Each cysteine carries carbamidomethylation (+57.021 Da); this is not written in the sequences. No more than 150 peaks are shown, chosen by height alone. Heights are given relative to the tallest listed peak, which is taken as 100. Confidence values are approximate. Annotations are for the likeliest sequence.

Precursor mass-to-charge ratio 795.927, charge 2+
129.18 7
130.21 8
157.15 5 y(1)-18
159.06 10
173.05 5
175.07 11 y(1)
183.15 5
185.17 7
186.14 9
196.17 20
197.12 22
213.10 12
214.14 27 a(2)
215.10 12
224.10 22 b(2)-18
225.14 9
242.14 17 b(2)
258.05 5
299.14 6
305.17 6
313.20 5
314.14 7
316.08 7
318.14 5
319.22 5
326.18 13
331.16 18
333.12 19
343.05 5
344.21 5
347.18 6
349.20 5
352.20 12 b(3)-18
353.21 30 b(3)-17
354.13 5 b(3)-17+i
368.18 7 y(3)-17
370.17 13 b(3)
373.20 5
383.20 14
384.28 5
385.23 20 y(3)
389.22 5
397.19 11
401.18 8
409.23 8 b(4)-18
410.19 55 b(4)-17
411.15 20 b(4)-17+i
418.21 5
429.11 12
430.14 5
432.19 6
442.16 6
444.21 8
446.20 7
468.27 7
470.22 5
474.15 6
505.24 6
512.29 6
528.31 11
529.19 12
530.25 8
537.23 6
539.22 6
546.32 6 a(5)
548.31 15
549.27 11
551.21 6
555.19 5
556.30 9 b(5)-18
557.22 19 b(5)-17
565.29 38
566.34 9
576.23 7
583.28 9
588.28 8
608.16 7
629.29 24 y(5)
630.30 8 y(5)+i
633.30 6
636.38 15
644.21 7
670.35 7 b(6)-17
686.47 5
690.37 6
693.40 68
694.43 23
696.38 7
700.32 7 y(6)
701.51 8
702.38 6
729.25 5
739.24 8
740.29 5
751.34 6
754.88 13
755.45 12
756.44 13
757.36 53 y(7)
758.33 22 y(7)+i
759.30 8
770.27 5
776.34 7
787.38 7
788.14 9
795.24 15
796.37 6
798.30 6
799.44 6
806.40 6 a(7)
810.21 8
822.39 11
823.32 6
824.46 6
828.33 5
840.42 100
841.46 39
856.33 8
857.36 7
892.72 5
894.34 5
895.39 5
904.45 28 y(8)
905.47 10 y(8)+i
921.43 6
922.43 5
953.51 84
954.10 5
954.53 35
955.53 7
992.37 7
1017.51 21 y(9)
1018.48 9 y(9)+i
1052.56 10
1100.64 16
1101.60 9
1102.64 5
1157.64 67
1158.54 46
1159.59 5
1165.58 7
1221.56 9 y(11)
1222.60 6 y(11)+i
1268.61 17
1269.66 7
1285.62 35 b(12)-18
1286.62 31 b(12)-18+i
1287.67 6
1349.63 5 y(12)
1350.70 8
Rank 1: QLQGFLFGAPM[Oxidation]PIR
Certainty: near certain
Other possibilities: none in contention
Theoretical neutral mass: 1589.8388 Da
Bonds covered: 9 of 13

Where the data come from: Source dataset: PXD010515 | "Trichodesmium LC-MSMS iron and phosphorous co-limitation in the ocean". The specimen is from Trichodesmium erythraeum IMS101. Sample conditions: strain: IMS101. The protease here was trypsin. The measurements were made on Orbitrap Fusion. Fragment masses are of low resolution, good to about 0.5 m/z.